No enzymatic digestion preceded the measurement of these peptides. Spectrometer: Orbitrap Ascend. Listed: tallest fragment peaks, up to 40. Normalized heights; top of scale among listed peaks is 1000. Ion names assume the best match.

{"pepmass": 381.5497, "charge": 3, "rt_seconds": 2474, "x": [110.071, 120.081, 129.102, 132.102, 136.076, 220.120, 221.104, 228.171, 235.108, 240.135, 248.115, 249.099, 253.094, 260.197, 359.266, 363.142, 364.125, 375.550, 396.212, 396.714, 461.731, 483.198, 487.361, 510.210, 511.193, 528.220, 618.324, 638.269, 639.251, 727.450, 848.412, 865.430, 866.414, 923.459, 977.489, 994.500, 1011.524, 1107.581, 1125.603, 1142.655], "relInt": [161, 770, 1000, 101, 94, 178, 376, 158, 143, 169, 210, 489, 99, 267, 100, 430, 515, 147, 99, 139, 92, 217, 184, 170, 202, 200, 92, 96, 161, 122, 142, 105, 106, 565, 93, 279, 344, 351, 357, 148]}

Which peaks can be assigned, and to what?
110.071	immonium H
120.081	immonium F
132.102	y1
228.171	internal-KV
248.115	b2-H2O
249.099	b2-NH3
253.094	internal-HD
260.197	y2
359.266	y3
363.142	b3-H2O
364.125	b3-NH3
375.550	parent-H2O^3
487.361	y4
510.210	b4-H2O
511.193	b4-NH3
528.220	b4
638.269	b5-H2O
639.251	b5-NH3
865.430	b7-H2O
866.414	b7-NH3

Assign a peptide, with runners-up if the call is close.
#1 QHDFQKVKL - 0.99

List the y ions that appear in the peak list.
y1, y2, y3 and y4.

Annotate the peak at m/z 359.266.
The signal at m/z 359.266 corresponds to y3, namely the last 3 residues (VKL), charge 1+.

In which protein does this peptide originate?
Testis-expressed protein 10 (TEX10, Q9NXF1), residues 8 to 16.

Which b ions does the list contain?
b4.